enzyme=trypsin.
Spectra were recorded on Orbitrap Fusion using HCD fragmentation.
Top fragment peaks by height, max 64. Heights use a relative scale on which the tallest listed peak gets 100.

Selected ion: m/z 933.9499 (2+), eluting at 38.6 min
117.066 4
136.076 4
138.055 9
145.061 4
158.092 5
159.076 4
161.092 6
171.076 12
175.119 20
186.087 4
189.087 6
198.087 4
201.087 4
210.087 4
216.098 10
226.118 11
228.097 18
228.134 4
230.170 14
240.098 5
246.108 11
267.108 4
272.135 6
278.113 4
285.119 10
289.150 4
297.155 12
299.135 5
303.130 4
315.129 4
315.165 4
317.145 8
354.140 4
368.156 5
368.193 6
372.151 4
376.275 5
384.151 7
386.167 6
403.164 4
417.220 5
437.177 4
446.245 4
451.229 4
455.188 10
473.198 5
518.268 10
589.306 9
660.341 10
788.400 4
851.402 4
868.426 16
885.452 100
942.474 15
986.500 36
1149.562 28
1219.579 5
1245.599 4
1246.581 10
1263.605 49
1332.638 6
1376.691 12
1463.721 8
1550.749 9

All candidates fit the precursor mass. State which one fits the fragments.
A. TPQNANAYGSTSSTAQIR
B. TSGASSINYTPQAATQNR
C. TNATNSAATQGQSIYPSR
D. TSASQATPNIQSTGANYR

Answer B: TSGASSINYTPQAATQNR. A count of matched b and y ions gives 1 for A, 16 for B, 3 for C and 2 for D.

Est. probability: 0.99
Annotation:
885.452  y8
1263.605  y11
986.500  y9
1149.562  y10
175.119  y1
228.097  b3-H2O
868.426  y8-NH3
171.076  b2-H2O
1376.691  y12
297.155  int PQA
246.108  b3
226.118  int PQ
1246.581  y11-NH3
518.268  y4
216.098  int SGA
660.341  y6
1550.749  y14
589.306  y5
1463.721  y13
317.145  b4
368.193  int PQAA
189.087  b2
161.092  a2
386.167  b5-H2O
272.135  y2-NH3
473.198  b6-H2O
158.092  y1-NH3
299.135  b4-H2O
417.220  y3
228.134  int IN
303.130  int SGAS
145.061  int SG
278.113  int NY
788.400  y7
289.150  a4
159.076  int AS
1245.599  y11-H2O
117.066  int SG-CO
136.076  Y immonium
198.087  int SGA-H2O
315.165  int SIN